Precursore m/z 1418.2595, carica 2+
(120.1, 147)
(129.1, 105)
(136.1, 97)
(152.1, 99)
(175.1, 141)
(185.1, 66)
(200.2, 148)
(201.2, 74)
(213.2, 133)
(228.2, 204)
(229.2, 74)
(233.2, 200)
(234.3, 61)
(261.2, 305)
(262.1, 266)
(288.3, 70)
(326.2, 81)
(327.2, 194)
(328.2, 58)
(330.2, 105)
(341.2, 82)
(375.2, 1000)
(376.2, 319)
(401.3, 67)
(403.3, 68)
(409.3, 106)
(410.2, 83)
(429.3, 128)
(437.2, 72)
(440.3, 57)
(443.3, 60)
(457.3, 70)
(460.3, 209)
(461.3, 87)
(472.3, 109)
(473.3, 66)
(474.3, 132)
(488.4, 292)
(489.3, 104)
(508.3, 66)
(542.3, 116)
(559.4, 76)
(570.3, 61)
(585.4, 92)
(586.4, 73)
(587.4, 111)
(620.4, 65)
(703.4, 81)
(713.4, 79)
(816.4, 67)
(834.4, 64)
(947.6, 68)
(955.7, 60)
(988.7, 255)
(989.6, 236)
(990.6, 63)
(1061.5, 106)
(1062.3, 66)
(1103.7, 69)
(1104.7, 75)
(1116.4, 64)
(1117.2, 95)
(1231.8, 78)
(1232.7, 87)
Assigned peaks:
  175.1 y1
  288.3 y2
  401.3 y3
  472.3 y4
  585.4 y5
  713.4 y6
  988.7 y8
  1103.7 y9
  1231.8 y10
  1061.5 y18++
  261.2 b2
  375.2 b3
  488.4 b4
  587.4 b5
  570.3 b5-NH3
  233.2 a2
  460.3 a4
  559.4 a5
  120.1 imm F
  376.2 b3 M+1
  489.3 b4 M+1
Match: LFNLVQPDIAC[Carbamidomethyl]FGEKDFQQLALIR, 90%
Mods: carbamidomethylation on C11
Molecular formula: C130H203N33O36S
Mass error: +9.0 ppm
Bonds covered: 14 of 23
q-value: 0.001
Protein: Pantothenate synthetase (panC, Q8X930)
Protein's organism: Escherichia coli

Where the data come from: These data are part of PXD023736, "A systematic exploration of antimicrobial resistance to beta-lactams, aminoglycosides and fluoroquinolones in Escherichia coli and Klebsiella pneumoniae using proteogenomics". Organism: Escherichia coli. Recorded for this sample: material: cell pellet; medium: Mueller-Hinton II broth; time: overnight culture. Proteins were digested with trypsin. Fragmentation was carried out by HCD, with Orbitrap Fusion Lumos as the instrument. Fragment tolerance: 0.5 m/z.